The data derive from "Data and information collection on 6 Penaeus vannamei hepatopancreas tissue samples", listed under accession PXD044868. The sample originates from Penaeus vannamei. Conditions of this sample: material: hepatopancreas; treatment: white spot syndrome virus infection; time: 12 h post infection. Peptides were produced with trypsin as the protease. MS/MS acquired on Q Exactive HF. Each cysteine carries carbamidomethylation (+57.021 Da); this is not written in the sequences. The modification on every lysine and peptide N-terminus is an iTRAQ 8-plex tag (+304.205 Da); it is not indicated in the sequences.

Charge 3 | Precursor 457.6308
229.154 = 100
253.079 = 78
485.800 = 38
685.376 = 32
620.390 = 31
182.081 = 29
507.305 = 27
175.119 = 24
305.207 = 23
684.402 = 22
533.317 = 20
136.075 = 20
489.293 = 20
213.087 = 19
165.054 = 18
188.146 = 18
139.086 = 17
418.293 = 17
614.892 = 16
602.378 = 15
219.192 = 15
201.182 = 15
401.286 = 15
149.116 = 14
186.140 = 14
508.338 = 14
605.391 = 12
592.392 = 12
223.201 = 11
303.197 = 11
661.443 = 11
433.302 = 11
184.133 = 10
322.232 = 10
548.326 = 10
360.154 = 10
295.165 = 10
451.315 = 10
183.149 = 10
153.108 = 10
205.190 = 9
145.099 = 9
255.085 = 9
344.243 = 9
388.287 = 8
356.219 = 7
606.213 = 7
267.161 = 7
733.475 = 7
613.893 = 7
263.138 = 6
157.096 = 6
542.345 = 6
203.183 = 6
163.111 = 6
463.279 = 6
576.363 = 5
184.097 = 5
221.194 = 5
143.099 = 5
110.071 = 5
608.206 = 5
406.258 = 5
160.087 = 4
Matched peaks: 485.800 b6²⁺; 175.119 y1; 684.402 y6; 418.293 b1; 401.286 y3; 344.243 b3²⁺; 542.345 b7²⁺
Suggested sequence: LLRPADIIR [good]
Monoisotopic mass: 1369.8712 Da
Intensity explained: 13%
Bond coverage: 5 of 8
Source protein: Acyl carrier protein (C7M84_023644, A0A3R7PUS3)
Residues: 208-216
Neutral mass: 1369.871 Da